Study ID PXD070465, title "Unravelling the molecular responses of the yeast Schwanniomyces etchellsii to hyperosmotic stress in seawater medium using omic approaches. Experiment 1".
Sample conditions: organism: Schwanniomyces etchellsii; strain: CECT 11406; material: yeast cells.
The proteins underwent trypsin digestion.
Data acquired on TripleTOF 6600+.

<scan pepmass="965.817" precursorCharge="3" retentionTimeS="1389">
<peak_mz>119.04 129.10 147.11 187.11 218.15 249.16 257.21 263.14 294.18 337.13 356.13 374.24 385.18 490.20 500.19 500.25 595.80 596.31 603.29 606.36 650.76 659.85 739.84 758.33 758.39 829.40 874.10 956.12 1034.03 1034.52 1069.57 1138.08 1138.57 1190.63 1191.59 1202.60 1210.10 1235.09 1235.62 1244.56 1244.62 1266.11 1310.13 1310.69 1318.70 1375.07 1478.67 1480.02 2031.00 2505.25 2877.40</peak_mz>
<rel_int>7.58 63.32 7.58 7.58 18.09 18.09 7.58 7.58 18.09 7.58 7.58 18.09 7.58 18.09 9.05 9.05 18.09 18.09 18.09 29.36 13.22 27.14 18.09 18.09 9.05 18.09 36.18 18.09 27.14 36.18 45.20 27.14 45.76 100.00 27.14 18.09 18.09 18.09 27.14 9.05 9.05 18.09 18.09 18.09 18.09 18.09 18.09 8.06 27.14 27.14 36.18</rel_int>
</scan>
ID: YLNTEHAGGMLSFGVKPIDSGDKSPFK (very high, 99%)
PTMs: none | Chemical formula: C130H199N33O40S | Calculated mass: 2894.4273 Da | Bond coverage: 13 of 26 | Residues whose order the peaks leave open: Y1-L2, N3-T4, G8-G14, P17-D19, S20-D22, K23-S24
Ions assigned:
- 147.11: y_1
- 294.18: y_2
- 606.36: y_5
- 595.80: y_11++
- 1318.70: y_12
- 659.85: y_12++
- 1034.03: y_20++
- 1069.57: y_21++
- 1138.08: y_22++
- 1202.60: y_23++
- 1310.13: y_25++
- 1478.67: b_14
- 739.84: b_14++
- 2031.00: b_19
- 2505.25: b_24
- 129.10: y_1-H2O
- 603.29: b_5-H2O
- 1244.62: b_24-NH3++
- 249.16: a_2